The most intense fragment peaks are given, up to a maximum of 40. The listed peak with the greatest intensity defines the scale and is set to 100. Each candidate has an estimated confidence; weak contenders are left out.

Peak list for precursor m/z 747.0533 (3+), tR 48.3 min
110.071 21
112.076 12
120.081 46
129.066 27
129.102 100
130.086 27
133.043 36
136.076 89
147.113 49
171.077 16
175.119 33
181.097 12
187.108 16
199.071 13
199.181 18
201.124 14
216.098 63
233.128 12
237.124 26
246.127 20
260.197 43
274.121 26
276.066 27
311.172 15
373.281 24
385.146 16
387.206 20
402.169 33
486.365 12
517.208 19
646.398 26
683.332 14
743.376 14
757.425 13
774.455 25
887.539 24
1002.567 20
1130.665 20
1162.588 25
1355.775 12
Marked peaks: 147.11 (y1); 260.20 (y2); 373.28 (y3); 486.37 (y4); 646.40 (y5); 774.46 (y6); 887.54 (y7); 1002.57 (y8); 1162.59 (y9); 216.10 (b2); 129.10 (y1-H2O); 130.09 (y1-NH3); 757.43 (y6-NH3); 199.07 (b2-NH3); 683.33 (b7-NH3); 246.13 (internal-C[+57.0215]I-CO); 274.12 (internal-C[+57.0215]I); 276.07 (internal-C[+57.0215]D); 387.21 (internal-C[+57.0215]II); 517.21 (internal-C[+57.0215]DLQ); 133.04 (imm C(cam)); 136.08 (imm Y)
Peptide call: TNADVKALTYC[+57.0215]DLQC[+57.0215]IILK
Confidence in the match: 0.99
Modified residues: carbamidomethylation on C11 and carbamidomethylation on C15
Chemical formula: C97H163N25O31S2
Monoisotopic mass: 2238.1388 Da
Mass error: -0.3 ppm
Bond coverage: 10 of 18
Order not fixed by the main ion series: T1-N2, A3-Y10

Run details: Fragment ions were generated by HCD. Source: synthetic peptides.